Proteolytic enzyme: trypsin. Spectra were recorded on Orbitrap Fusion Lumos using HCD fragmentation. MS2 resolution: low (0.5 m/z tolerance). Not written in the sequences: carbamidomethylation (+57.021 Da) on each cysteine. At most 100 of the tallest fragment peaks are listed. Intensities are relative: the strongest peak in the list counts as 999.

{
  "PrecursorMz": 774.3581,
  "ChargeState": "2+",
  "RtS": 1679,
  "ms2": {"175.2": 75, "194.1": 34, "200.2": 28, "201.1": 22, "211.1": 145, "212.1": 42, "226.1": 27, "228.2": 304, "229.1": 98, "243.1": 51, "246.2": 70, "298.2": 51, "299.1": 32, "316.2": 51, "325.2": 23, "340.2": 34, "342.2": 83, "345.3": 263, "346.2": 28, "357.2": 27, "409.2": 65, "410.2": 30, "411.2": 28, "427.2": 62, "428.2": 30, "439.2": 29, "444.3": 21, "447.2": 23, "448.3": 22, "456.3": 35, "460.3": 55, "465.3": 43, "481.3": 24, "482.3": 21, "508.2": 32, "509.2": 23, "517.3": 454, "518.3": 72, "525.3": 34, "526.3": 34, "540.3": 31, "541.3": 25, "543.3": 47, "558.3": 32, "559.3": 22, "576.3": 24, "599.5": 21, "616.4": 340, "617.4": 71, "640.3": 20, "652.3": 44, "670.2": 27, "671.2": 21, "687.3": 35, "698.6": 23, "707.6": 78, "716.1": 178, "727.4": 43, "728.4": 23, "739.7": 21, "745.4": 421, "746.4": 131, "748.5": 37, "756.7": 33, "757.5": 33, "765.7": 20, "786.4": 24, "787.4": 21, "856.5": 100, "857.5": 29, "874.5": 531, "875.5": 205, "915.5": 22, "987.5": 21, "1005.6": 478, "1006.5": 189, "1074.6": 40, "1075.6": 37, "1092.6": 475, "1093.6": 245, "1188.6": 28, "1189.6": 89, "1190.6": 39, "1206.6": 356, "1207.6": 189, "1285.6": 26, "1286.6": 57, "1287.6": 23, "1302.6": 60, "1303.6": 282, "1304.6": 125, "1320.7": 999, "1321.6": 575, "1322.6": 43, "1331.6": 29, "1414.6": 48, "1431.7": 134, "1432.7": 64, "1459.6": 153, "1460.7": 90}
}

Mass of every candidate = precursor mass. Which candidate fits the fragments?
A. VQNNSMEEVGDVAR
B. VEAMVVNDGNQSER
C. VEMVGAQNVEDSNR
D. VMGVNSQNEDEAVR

A fits best. Matched fragment ions of the b and y series: 17 for A, 5 for B, 4 for C and 4 for D.

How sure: very strong, 99%
Peak labels: 175.2 (y1+); 200.2 (a2+); 211.1 (b2-NH3+); 228.2 (b2+); 246.2 (y2+); 325.2 (b3-NH3+); 342.2 (b3+); 345.3 (y3+); 439.2 (b4-NH3+); 456.3 (b4+); 460.3 (y4+); 517.3 (y5+); 518.3 (y5+ isotope); 525.3 (b5-H2O+); 526.3 (b5-NH3+); 543.3 (b5+); 599.5 (y6-NH3+); 616.4 (y6+); 617.4 (y6+ isotope); 716.1 (y13-H2O++); 727.4 (y7-H2O+); 745.4 (y7+); 746.4 (y7+ isotope); 786.4 (b7-NH3+); 856.5 (y8-H2O+); 874.5 (y8+); 875.5 (y8+ isotope); 915.5 (b8-NH3+); 987.5 (y9-H2O+); 1005.6 (y9+); 1006.5 (y9+ isotope); 1074.6 (y10-H2O+); 1092.6 (y10+); 1093.6 (y10+ isotope); 1188.6 (y11-H2O+); 1189.6 (y11-NH3+); 1190.6 (y11-NH3+ isotope); 1206.6 (y11+); 1207.6 (y11+ isotope); 1285.6 (b12-NH3+); 1303.6 (y12-NH3+); 1304.6 (y12-NH3+ isotope); 1320.7 (y12+); 1321.6 (y12+ isotope); 1431.7 (y13-NH3+); 1432.7 (y13-NH3+ isotope)